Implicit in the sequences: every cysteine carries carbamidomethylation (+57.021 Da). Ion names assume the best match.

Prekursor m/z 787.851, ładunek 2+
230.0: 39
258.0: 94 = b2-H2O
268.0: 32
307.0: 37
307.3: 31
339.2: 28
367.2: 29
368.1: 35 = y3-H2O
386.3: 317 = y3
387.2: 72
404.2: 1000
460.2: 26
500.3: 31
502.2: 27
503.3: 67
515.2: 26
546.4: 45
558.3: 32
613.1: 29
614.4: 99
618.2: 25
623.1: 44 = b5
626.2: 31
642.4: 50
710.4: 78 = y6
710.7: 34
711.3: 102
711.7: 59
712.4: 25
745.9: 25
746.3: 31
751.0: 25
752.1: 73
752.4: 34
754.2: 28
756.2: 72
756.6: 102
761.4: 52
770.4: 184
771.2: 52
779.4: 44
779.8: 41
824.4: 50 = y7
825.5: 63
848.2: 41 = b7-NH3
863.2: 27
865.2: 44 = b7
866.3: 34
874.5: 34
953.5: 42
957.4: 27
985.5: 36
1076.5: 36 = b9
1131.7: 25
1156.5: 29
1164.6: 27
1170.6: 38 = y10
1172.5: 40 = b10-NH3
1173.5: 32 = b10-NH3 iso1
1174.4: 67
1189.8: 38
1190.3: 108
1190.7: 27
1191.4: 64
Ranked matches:
#1 M(ox)QEM(ox)AQNPNLPNR, probability 99%
Modified residues: oxidation on M1 and oxidation on M4 | Molecular formula: C62H103N21O23S2 | Monoisotopic mass: 1573.6977 Da | Cleavages seen: 6 of 12 | Source protein: Eukaryotic translation initiation factor 4 gamma 2 (AB1Y20_001368, A0AB34K842) | Species: Prymnesium parvum

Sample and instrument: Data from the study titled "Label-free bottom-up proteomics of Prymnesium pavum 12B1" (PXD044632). Taxon: Prymnesium parvum. Sample details: strain: 12B1; material: lyophilized cell pellet; extract: tryptic peptides (urea/SDS lysate). Enzymatic digestion was performed using trypsin. Precursors were fragmented using CID; instrument: Orbitrap Fusion. Fragment tolerance: 0.5 m/z.